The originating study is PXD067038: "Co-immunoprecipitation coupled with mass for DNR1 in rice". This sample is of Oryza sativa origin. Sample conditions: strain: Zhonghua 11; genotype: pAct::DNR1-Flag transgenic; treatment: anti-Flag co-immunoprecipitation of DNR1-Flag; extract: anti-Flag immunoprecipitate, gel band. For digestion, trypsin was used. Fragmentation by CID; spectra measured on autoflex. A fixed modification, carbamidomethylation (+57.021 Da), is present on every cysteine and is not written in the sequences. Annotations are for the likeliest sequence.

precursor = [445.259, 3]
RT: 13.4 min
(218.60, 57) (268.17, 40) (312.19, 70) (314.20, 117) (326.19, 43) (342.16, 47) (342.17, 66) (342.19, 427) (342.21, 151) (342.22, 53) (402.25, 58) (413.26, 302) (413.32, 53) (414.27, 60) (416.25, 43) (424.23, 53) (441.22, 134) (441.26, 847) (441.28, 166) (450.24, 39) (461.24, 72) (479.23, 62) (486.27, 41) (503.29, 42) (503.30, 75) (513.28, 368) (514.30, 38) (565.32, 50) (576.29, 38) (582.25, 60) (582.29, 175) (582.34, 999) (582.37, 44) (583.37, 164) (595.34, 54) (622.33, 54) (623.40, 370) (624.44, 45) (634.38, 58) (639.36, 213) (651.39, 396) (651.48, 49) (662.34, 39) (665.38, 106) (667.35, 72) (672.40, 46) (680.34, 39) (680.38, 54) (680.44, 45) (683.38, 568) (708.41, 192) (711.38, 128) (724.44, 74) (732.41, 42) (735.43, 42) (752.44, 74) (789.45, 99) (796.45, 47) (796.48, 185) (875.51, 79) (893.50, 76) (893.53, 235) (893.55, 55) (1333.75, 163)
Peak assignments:
ion	m/z
y3 +LNR	402.25
y5 +PT[Dehydrated]	582.34
y6 +T	683.38
y7 +I	796.48
y8 +P	893.53
b3 +RNA	342.19
b4 +V	441.26
b6 +PI	651.39
b7 +T	752.44
y5-NH3	565.32
y6-H2O	665.38
y8-H2O	875.51
b4-NH3	424.23
b6-NH3	634.38
b8-H2O^2+	416.25
b10-H2O^2+	514.30
a3	314.20
a4	413.26
a6	623.40
a7	724.44
int AVP	268.17
Proposed sequence: RNAVPITPT[Dehydrated]LNR
Estimated confidence: 0.60